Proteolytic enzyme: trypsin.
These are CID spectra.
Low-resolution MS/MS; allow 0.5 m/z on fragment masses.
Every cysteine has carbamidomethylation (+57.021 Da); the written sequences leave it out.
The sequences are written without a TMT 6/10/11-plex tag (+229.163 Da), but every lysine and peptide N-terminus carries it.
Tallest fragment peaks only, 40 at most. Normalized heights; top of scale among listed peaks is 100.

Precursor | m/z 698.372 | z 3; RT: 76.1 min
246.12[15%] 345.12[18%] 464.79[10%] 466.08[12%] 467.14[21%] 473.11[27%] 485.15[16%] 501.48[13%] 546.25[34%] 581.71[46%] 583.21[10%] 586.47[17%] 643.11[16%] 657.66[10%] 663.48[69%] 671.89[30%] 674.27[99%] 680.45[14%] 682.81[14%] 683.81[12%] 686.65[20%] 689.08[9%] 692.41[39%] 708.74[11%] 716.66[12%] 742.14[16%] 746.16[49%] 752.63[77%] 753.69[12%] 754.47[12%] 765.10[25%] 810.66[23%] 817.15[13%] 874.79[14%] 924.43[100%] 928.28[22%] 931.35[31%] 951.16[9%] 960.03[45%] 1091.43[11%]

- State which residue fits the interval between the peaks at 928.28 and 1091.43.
  A residue mass of 163.06, that of tyrosine (Y), matches the observed gap of 163.15.

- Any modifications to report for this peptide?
  Modifications to report: none.

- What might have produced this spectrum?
  LNSVVGEYANACLQVAR
Estimated confidence: 99%

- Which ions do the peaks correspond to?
  246.12: y_2, 345.12: y_3, 473.11: y_4, 746.16: y_6, 817.15: y_7, 931.35: y_8, 466.08: y_8++, 501.48: y_9++, 583.21: y_10++, 643.11: b_4, 742.14: b_5, 928.28: b_7, 464.79: b_7++, 1091.43: b_8, 546.25: b_8++, 581.71: b_9++, 674.27: b_11++, 754.47: b_12++, 874.79: b_14++, 924.43: b_15++, 960.03: b_16++, 716.66: y_13-H2O++, 692.41: prec-H2O+++